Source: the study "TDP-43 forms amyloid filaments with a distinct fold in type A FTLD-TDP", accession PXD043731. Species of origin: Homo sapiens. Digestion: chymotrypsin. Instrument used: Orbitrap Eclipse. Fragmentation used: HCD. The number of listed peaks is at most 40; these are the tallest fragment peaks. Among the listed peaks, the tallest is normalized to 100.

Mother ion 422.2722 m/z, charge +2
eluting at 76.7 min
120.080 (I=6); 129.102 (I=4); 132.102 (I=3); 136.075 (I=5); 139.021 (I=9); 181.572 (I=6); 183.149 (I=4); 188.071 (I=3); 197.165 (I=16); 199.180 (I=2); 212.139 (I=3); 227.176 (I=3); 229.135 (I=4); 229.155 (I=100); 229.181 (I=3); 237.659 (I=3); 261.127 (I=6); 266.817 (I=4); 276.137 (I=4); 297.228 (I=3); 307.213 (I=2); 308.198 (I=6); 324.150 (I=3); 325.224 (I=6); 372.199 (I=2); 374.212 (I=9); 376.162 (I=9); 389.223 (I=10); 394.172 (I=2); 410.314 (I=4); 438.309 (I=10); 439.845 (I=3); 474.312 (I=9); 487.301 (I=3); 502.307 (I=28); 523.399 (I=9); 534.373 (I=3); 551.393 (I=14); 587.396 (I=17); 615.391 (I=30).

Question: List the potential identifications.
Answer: KM(+15.99)LILPL [high, 99%]

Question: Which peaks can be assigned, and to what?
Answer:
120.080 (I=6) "?"; 129.102 (I=4) "?"; 132.102 (I=3) "y1"; 136.075 (I=5) "?"; 139.021 (I=9) "?"; 181.572 (I=6) "?"; 183.149 (I=4) "?"; 188.071 (I=3) "?"; 197.165 (I=16) "?"; 199.180 (I=2) "int(LI-28)"; 212.139 (I=3) "b2-64"; 227.176 (I=3) "int(LI)"; 229.135 (I=4) "?"; 229.155 (I=100) "y2"; 229.181 (I=3) "?"; 237.659 (I=3) "?"; 261.127 (I=6) "int(M(+15.99)L)"; 266.817 (I=4) "?"; 276.137 (I=4) "b2"; 297.228 (I=3) "?"; 307.213 (I=2) "?"; 308.198 (I=6) "b5(2+)"; 324.150 (I=3) "?"; 325.224 (I=6) "b3-64"; 372.199 (I=2) "b3-17"; 374.212 (I=9) "int(M(+15.99)LI)"; 376.162 (I=9) "?"; 389.223 (I=10) "b3"; 394.172 (I=2) "?"; 410.314 (I=4) "?"; 438.309 (I=10) "b4-64"; 439.845 (I=3) "?"; 474.312 (I=9) "a4"; 487.301 (I=3) "?"; 502.307 (I=28) "b4"; 523.399 (I=9) "?"; 534.373 (I=3) "?"; 551.393 (I=14) "b5-64"; 587.396 (I=17) "a5"; 615.391 (I=30) "b5".

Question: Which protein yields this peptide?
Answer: Excitatory amino acid transporter 2 (SLC1A2, P43004), residues 90 to 96.